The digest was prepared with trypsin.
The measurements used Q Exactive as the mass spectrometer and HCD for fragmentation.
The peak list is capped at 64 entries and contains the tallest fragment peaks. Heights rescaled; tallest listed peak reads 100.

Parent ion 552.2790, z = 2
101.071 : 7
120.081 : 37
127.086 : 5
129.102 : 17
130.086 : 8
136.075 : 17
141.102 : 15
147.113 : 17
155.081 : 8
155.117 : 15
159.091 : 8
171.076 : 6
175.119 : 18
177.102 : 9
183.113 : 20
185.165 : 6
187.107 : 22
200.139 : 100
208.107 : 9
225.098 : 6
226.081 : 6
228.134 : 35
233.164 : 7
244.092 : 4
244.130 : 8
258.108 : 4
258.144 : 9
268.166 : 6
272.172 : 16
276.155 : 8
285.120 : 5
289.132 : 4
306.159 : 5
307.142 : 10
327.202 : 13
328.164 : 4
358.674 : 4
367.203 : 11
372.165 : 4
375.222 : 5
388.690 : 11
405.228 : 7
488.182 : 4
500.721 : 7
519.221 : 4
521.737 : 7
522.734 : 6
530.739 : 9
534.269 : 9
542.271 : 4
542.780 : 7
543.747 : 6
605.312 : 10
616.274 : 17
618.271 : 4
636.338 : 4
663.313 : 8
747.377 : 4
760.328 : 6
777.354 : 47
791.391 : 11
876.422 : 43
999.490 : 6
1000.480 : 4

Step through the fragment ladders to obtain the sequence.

The 2+ precursor at m/z 552.2790 corresponds to a neutral mass of 1102.543 Da.

Reading from the C-terminal end, the y series starts at water plus a proton (19.018):
y1 175.119: +156.101 = R
y2 306.159: +131.040 = M
y3 405.228: +99.069 = V
y4 534.269: +129.041 = E
y5 663.313: +129.044 = E
y6 777.354: +114.041 = N
y7 876.422: +99.068 = V
Step from the last y ion to MH+: 227.13 = a gap that could be A + R, or L/I + N, or Q + V

b ions: N-terminus first, starting mass one proton (1.007):
b2 228.134: +227.127 = a gap that could be A + R, or L/I + N, or Q + V
b3 327.202: +99.068 = V

From these steps alone: (227.127 Da)VNEEVMR.

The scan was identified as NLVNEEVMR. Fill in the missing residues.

227.127 Da is NL, whose residues add up to 227.127.
The peptide's calculated mass is 1102.544 Da.

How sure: secure
Ion assignments: 175.119: y_1, 200.139: a_2, 228.134: b_2, 289.132: y_2-NH3, 306.159: y_2, 327.202: b_3, 405.228: y_3, 534.269: y_4, 663.313: y_5, 760.328: y_6-NH3, 777.354: y_6, 876.422: y_7